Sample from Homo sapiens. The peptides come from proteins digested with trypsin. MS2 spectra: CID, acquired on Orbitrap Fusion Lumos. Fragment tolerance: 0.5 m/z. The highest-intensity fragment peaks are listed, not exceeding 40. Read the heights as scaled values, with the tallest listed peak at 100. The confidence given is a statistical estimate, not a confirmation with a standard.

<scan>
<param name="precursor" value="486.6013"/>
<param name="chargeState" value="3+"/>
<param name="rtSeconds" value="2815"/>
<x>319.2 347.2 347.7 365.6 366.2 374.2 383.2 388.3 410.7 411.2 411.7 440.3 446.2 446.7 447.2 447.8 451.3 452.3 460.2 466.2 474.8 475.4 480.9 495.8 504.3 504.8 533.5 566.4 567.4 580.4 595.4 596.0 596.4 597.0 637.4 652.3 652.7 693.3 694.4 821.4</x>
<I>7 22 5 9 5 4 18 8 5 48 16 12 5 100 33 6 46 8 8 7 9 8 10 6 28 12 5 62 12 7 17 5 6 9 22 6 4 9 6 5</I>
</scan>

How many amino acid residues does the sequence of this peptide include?
7 residues long.

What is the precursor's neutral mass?
It is 1456.782 Da, since (m/z − 1.00728) × 3 gives that value.

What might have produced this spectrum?
#1 [TMTpro]-DLC[Carbamidomethyl]QADK[TMTpro]	98%

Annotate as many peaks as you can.
319.2 y3²⁺, 383.2 y4²⁺, 411.2 b4²⁺, 446.7 b5²⁺, 451.3 y1, 452.3 y1+i, 480.9 precursor-H2O³⁺, 504.3 b6²⁺, 566.4 y2, 567.4 y2+i, 637.4 y3, 693.3 b3, 821.4 b4